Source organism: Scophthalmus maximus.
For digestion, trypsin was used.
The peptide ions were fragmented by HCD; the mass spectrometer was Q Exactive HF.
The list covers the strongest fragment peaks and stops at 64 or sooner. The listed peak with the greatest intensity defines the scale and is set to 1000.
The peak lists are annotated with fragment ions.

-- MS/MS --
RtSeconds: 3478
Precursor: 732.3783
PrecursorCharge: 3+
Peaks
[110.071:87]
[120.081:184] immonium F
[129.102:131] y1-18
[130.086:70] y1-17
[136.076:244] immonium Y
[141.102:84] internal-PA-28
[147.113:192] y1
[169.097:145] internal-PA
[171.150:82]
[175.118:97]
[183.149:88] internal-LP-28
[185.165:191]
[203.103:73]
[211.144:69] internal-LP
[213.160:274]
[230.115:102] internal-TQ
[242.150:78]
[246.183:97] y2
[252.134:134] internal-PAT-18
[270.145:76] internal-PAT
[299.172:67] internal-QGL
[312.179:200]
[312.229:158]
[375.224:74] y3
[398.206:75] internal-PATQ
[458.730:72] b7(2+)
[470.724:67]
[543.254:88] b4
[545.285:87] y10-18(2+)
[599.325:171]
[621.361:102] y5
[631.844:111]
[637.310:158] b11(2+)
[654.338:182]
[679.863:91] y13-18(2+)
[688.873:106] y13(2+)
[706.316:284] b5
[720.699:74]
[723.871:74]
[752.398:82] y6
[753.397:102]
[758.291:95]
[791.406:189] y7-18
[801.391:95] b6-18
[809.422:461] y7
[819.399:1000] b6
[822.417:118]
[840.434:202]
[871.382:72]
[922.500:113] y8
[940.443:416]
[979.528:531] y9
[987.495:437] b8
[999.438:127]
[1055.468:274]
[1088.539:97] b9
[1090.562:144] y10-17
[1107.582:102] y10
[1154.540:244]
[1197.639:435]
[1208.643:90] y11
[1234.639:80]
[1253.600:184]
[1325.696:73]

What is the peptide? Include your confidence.
QREEYLPATQGLGMFVEVK
Confidence in the match: very high
Alternative assignments: none